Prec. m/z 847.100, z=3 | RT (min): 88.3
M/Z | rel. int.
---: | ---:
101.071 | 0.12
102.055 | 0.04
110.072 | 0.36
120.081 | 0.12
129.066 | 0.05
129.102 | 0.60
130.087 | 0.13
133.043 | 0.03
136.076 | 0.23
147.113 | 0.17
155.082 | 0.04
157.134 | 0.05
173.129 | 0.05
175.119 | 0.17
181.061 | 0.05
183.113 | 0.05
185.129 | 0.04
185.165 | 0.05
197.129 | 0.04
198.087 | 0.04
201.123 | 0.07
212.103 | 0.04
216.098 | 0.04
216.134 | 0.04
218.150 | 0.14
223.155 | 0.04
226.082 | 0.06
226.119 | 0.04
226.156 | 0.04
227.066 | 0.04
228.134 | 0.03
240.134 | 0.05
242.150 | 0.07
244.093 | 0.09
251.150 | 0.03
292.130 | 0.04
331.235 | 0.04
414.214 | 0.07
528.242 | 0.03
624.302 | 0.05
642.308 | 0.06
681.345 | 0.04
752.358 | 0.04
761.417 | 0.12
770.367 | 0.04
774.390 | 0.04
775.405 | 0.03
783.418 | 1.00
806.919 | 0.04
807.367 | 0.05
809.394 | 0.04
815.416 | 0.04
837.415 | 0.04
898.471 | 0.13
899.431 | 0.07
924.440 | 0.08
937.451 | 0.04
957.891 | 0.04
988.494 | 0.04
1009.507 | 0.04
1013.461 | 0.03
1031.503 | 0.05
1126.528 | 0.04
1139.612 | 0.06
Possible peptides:
#1 QDSSKLQENLQQLQHSTNQLAK selected as M+1 [35%]
#2 QDSSKLQEN(deam)LQQLQHSTNQLAK [15%]
#3 QDSSKLQENLQQ(deam)LQHSTNQLAK [15%]
#4 QDSSKLQENLQ(deam)QLQHSTNQLAK [15%]
Precursor neutral mass: 2538.278 Da (M+1 peak)
Assigned peaks (top candidate):
129.102: y(1)-H2O
110.072: imm(H)
147.113: y(1)
218.150: y(2)
130.087: y(1)-NH3
898.471: y(8)
101.071: a(1)
761.417: y(7)
244.093: b(2)
924.440: b(16)-NH3(2+)
201.123: y(2)-NH3
642.308: b(6)-NH3
226.082: b(2)-H2O
1139.612: y(10)
1031.503: b(18)-H2O(2+)
216.098: a(2)
770.367: b(7)-NH3
1009.507: y(9)-NH3
102.055: imm(E)
1126.528: b(10)-NH3
227.066: b(2)-NH3
331.235: y(3)
1013.461: b(9)-NH3
528.242: b(5)-H2O

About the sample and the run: Sample source (organism): Homo sapiens. Recorded for this sample: material: primary fibroblasts; treatment: untreated control; extract: cytoplasmic fraction; method: LC-MS/MS data-dependent, Q Exactive, label-free. Digestion enzyme: trypsin. The data were collected using HCD fragmentation.